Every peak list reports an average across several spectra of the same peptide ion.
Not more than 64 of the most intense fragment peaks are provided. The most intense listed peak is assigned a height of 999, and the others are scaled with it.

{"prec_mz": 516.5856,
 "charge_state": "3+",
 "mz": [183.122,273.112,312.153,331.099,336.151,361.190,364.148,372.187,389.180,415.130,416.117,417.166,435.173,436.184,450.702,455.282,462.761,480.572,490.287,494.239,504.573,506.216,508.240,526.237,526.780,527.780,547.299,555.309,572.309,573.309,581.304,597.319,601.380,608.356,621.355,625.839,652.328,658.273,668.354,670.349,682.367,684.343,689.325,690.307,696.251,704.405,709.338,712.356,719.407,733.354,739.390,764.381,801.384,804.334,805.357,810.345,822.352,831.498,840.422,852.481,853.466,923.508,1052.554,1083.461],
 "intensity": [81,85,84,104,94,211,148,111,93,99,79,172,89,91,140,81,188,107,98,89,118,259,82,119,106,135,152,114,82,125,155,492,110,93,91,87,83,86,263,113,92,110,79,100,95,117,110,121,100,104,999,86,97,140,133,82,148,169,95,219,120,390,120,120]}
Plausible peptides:
1. C(+57.02)TSFEALAAHVWR (firm, 99%)
PTMs: carbamidomethylation on C1 | Molecular formula: C69H102N20O19S | Explained intensity: 37% | Bond coverage: 7 of 12 | Order not fixed by the main ion series: C1-F4, H10-V11, W12-R13
Peak assignments: 361.190 [y2 +WR] | 597.319 [y4 +HV] | 668.354 [y5 +A] | 739.390 [y6 +A] | 852.481 [y7 +L] | 923.508 [y8 +A] | 1052.554 [y9 +E] | 526.780 [y9 2+] | 696.251 [b6] | 331.099 [b3-H2O] | 336.151 [internal TSF] | 364.148 [internal SFE] | 494.239 [internal AHVW]

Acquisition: Organism: Zea mays. The experiment used CID for fragmentation.